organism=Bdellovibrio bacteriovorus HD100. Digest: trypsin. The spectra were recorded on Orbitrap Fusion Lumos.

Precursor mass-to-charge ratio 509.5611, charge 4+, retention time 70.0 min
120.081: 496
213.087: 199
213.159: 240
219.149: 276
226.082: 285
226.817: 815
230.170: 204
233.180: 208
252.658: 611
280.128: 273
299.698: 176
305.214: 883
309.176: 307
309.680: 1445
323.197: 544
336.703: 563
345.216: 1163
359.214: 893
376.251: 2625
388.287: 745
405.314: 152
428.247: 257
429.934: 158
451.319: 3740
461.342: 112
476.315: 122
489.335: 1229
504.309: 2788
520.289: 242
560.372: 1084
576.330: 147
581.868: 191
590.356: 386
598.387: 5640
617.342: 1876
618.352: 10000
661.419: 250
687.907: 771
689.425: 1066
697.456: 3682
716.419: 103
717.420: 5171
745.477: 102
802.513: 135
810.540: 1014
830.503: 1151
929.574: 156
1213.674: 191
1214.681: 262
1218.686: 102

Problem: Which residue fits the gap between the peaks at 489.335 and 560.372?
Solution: It works out to 71.037, which fits alanine (A) (residue mass 71.037).

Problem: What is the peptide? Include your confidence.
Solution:
  (tmtpro)-AIATPDK(tmtpro)LPMTIR [99%]

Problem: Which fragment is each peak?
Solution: y4 (520.289), y5 (617.342), y5++ (309.176), y7++ (581.868), y9++ (687.907), b1 (376.251), b2 (489.335), b3 (560.372), b4 (661.419), a2 (461.342), cleaved tag (305.214)
Likely interfering peptide: (tmtpro)-AQNVIVFK(tmtpro) (3+, m/z 509.66): y1 (451.319), b2 (504.309), y2 (598.387), b3 (618.352), y3 (697.456), b4 (717.420), y4 (810.540), b5 (830.503), b6 (929.574)